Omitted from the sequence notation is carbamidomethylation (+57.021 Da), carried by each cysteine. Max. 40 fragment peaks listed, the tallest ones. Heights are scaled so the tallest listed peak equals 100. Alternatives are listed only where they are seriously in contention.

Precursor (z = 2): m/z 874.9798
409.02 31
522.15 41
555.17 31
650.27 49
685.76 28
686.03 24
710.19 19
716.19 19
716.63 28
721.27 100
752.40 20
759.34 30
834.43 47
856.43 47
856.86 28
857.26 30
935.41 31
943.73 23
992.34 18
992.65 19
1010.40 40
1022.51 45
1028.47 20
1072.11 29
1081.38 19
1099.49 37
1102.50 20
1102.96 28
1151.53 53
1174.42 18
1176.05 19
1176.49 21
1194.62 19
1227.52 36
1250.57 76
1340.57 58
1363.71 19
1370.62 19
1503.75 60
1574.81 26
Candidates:
1. ANLSIVESTLAQLYAR	almost certain
Chemical formula: C77H129N21O25 | Theoretical neutral mass: 1747.9468 Da | Share of listed intensity explained: 59% | Cleavages seen: 12 of 15 | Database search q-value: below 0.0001 | Neutral mass: 1747.945 Da
Ions assigned:
m/z 409.02: y3
m/z 522.15: y4
m/z 650.27: y5
m/z 721.27: y6
m/z 834.43: y7
m/z 935.41: y8
m/z 1022.51: y9
m/z 1151.53: y10
m/z 1250.57: y11
m/z 1363.71: y12
m/z 1028.47: b10
m/z 1099.49: b11
m/z 1227.52: b12
m/z 1340.57: b13
m/z 1503.75: b14
m/z 1574.81: b15
m/z 710.19: b7-NH3
m/z 1010.40: b10-H2O

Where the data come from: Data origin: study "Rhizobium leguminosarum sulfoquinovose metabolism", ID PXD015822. The sample originates from Rhizobium cf. leguminosarum. Experimental condition: material: whole cell lysate; treatment: sulfoquinovose. Digestion was done with trypsin. Acquisition details: instrument LTQ Orbitrap Elite, fragmentation CID. Fragments were measured at unit resolution, so match them within 0.5 m/z.